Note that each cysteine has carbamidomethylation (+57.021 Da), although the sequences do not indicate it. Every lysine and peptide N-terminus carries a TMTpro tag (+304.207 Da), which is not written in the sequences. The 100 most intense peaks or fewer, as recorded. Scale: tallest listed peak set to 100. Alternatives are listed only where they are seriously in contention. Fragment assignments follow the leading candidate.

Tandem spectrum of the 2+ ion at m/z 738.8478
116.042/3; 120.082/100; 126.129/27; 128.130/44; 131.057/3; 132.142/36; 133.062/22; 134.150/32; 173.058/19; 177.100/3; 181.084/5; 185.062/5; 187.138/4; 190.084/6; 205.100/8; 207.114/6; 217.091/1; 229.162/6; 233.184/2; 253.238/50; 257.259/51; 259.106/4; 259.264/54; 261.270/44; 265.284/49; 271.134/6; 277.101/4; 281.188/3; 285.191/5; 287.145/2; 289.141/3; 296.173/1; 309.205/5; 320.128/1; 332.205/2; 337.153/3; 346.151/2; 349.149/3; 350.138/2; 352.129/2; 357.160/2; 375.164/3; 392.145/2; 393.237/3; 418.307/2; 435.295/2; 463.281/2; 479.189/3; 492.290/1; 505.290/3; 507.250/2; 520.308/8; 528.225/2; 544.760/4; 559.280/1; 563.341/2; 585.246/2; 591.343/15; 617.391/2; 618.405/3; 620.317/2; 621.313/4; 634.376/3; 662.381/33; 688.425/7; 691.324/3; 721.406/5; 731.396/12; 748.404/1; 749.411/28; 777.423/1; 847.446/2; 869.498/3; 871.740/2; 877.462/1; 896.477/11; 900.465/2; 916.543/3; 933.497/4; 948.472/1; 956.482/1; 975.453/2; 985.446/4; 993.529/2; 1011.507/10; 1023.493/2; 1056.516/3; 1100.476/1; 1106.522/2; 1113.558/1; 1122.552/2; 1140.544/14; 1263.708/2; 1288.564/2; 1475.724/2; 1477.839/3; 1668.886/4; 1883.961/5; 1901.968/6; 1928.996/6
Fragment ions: 190.084 y2 | 337.153 y3 | 463.281 b2 | 520.308 b3 | 591.343 b4 | 662.381 b5 | 749.411 b6 | 896.477 b7 | 1011.507 b8 | 1140.544 b9 | 173.058 y2-NH3 | 320.128 y3-NH3 | 731.396 b6-H2O | 1122.552 b9-H2O | 435.295 a2 | 350.138 int SFD | 392.145 int FDE | 120.082 imm. F | 126.129 reporter | 128.130 reporter | 132.142 reporter | 134.150 reporter
Assignment: GTGAASFDEFGN (near certain, 99%)
Elemental formula: C58[13C]7H94N14[15N]2O23 | Precursor mass error: -2.9 ppm | Share of listed intensity explained: 46% | Backbone bonds with an ion: 9 of 11 | Peptide ends: one end was not made by the enzyme | Residues the ladder does not order: G1-T2, G11-N12

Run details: The analysed material came from Cricetulus griseus. Sample conditions: run type: fraction series; strain: CHO-K1 GS; material: cells; extract: tryptic peptides, high pH reversed-phase fraction; fraction: fraction 1. The digest was prepared with trypsin. Analysis was carried out on timsTOF Pro.